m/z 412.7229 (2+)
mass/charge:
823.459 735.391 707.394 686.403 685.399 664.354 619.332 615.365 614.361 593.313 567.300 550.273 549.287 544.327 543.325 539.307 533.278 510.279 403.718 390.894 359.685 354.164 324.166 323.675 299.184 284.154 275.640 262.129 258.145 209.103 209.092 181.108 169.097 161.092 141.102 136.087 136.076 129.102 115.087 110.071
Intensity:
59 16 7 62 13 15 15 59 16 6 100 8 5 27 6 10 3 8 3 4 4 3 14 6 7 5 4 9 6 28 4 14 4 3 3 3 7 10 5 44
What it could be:
1. AARPNGPAA (secure)
Modified residues: none | Molecular formula: C34H57N13O11 | Calculated monoisotopic mass: 823.4300 Da | Explained intensity: 36% | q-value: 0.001 | Protein match: Ras-related protein Rab-5C (RAB5C, P51148) | Order not fixed by the main ion series: A1-R3, P4-N5
Marked peaks: 567.300 [b6]; 735.391 [b8]; 664.354 [b7]; 324.166 [b7-NH3^2+]; 539.307 [a6]; 510.279 [b5]; 550.273 [b6-NH3]; 299.184 [b3]; 707.394 [a8]; 323.675 [b7-H2O^2+]; 258.145 [y3]; 549.287 [b6-H2O]; 284.154 [b6^2+]; 115.087 [a2]; 359.685 [b8-NH3^2+]; 275.640 [b6-NH3^2+]; 161.092 [y2]; 403.718 [prec-H2O^2+]

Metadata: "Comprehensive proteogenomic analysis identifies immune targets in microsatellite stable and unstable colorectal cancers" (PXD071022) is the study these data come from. Sample species: Homo sapiens. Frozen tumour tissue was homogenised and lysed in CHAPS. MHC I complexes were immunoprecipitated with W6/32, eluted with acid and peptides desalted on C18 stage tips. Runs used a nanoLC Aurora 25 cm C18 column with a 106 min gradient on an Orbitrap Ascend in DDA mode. Experimental condition: material: primary tumor tissue (colon); clinical group: colorectal adenocarcinoma; extract: HLA class I peptides (W6/32 immunoprecipitation). Proteolytic digestion was not part of the sample preparation. MS/MS acquired on Orbitrap Ascend.